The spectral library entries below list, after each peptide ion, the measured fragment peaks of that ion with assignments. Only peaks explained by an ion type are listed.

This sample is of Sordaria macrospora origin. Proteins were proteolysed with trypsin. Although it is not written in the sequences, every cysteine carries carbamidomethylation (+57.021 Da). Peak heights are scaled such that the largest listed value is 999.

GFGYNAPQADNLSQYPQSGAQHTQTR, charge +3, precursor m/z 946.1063
205.097 47 b2
226.119 73 PQ internal
262.119 88 b3
276.166 21 y2
278.112 23 YN internal
297.154 35 APQ internal
335.133 39 GYN internal
404.224 30 y3
406.173 32 GYNA internal
412.183 64 PQAD internal
505.271 71 y4
522.195 66 b5-NH3
526.223 40 PQADN internal
582.266 33 a6
592.249 26 b6-H2O
593.236 117 b6-NH3
610.260 66 b6
639.308 68 PQADNL internal
642.330 103 y5
770.394 52 y6
898.449 69 y8
985.481 143 y9
1096.520 18 y10-NH3
1105.523 49 y20-NH3++
1113.527 32 y10
1114.036 112 y20++
1192.572 22 y11-H2O
1193.552 31 y11-NH3
1210.590 999 y11
1373.658 148 y12
1501.710 41 y13
1588.737 188 y14
1815.855 36 y16
2298.059 49 y21
Confidence: 0.99

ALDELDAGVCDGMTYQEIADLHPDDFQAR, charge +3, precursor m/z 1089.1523
229.117 39 LD internal
245.076 157 DE internal
258.109 29 QE internal
300.155 178 b3
340.148 41 LDE-H2O internal
358.160 162 LDE internal
371.190 30 QEI internal
401.202 52 a4
411.185 35 b4-H2O
429.198 180 b4
473.188 67 DELD internal
514.288 54 a5
521.283 187 y4
542.283 41 b5
636.309 161 y5
639.295 34 b6-H2O
657.314 56 b6
728.343 38 b7
751.333 30 y6
785.370 47 b8
848.389 999 y7
959.941 32 y16++
985.451 385 y8
1098.535 365 y9
1111.476 29 y19++
1191.524 103 y20++
1213.558 204 y10
1241.032 29 y21++
1241.544 68 y21++ 13C
1269.564 86 y22++
1284.599 340 y11
1397.690 100 y12
1526.733 67 y13
1654.785 47 y14
1817.853 39 y15
1918.887 41 y16
2106.952 294 y18
2364.971 61 y20-NH3
2609.132 314 y23
Confidence: 0.99